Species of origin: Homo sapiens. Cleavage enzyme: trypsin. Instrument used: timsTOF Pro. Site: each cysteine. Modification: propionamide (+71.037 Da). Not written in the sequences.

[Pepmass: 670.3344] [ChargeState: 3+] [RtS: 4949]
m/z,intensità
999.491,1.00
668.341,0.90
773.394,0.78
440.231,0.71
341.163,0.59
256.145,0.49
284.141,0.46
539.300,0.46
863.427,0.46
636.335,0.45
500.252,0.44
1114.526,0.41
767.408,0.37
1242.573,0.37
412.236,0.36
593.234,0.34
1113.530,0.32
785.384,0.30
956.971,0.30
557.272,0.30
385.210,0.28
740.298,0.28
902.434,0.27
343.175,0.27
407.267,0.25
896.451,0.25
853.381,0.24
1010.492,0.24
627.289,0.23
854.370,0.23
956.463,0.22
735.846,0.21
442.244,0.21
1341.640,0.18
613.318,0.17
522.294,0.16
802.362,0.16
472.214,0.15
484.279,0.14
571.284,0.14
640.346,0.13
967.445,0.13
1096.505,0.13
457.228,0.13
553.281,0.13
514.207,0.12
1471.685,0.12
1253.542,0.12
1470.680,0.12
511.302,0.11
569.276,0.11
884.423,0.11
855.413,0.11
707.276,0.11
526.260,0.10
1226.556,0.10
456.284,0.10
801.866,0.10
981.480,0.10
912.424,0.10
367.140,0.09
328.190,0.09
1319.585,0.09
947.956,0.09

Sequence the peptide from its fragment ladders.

The precursor ion at m/z 670.3344 carries charge 3+, so its neutral mass is 2007.981 Da.

y series read C-terminus first; origin at water plus a proton (19.018):
y 407.267: +388.249 = residues left unassigned
y 522.294: +115.027 = D
y 636.335: +114.041 = N
y 773.394: +137.059 = H
y 902.434: +129.040 = E
y 999.491: +97.057 = P
y 1113.530: +114.039 = N
y 1242.573: +129.043 = E
y 1341.640: +99.067 = V
y 1470.680: +129.040 = E
Step from the final y ion to the whole peptide (MH+): 538.31 = residues left unassigned

b ladder as read from the N-terminus, with a proton (1.007) as the base:
b2 284.141: +283.134 = a mass that would fit P + W
b3 341.163: +57.022 = G
b4 440.231: +99.068 = V
b5 539.300: +99.069 = V
b6 668.341: +129.041 = E
b7 767.408: +99.067 = V
b8 896.451: +129.043 = E
b9 1010.492: +114.041 = N

Combined: <283.134>GVVEVENPEHND<388.249>. These steps give only the mass of each gap.

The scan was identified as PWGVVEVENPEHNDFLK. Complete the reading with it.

Gap 283.134 -> PW (283.132)
Gap 388.249 -> FLK (388.247)
Peptide mass: 2007.969 Da (calculated).

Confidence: very strong
Assigned peaks:
y_3: 407.267
y_4: 522.294
y_5: 636.335
y_6: 773.394
y_7: 902.434
y_8: 999.491
y_8++: 500.252
y_9: 1113.530
y_9++: 557.272
y_10: 1242.573
y_11: 1341.640
y_12: 1470.680
y_12++: 735.846
y_13++: 785.384
y_15++: 863.427
y_16++: 956.463
b_2: 284.141
b_3: 341.163
b_4: 440.231
b_5: 539.300
b_6: 668.341
b_7: 767.408
b_8: 896.451
b_9: 1010.492
b_14++: 801.866
y_7-H2O: 884.423
y_8-H2O: 981.480
y_9-NH3: 1096.505
y_16-NH3++: 947.956
a_2: 256.145
a_4: 412.236
a_5: 511.302
a_6: 640.346
internal-VVE: 328.190
internal-WGV: 343.175
internal-HND: 367.140
internal-GVVE: 385.210
internal-WGVV: 442.244
internal-VEVE: 457.228
internal-HNDF: 514.207
internal-PEHND: 593.234
internal-PEHNDF: 740.298
b_14++ iso1: 802.362
y_16++ iso1: 956.971
y_9 iso1: 1114.526
y_12 iso1: 1471.685